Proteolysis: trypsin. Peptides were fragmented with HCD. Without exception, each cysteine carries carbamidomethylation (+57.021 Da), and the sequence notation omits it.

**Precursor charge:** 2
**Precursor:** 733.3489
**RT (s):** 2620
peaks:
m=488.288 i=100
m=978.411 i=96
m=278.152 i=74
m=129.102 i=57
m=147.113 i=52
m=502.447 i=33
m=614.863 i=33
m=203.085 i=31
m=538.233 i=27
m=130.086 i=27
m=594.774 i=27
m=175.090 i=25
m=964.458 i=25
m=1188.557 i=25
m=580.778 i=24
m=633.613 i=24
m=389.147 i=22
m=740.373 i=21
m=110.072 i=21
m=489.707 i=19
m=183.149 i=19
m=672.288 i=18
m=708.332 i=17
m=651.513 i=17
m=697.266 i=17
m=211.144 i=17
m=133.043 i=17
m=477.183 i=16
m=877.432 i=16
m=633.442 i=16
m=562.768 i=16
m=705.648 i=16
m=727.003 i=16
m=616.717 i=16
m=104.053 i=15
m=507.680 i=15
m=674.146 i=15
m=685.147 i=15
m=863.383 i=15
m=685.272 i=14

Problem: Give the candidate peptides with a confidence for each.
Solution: MAEGLSHHDPIMK
Reliability: secure

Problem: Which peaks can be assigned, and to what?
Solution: 104.053 = imm(M), 110.072 = imm(H), 129.102 = y(1)-H2O, 130.086 = y(1)-NH3, 147.113 = y(1), 175.090 = a(2), 183.149 = int PI-CO, 203.085 = b(2), 211.144 = int PI, 278.152 = y(2), 389.147 = b(4), 477.183 = int SHHD, 488.288 = y(4), 489.707 = b(9)(2+), 538.233 = b(10)(2+), 594.774 = b(11)(2+), 740.373 = y(6), 863.383 = b(8), 877.432 = y(7), 964.458 = y(8), 978.411 = b(9)

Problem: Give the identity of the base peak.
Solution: m/z 488.288 = y(4); the last 4 residues (PIMK), charge 1+.

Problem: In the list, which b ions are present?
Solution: b2, b4, b8, b9, b10 and b11.

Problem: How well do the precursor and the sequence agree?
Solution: Referenced to the computed m/z of 733.3500, the error is -1.4 ppm.

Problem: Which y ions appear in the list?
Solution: y1, y2, y4, y6, y7 and y8.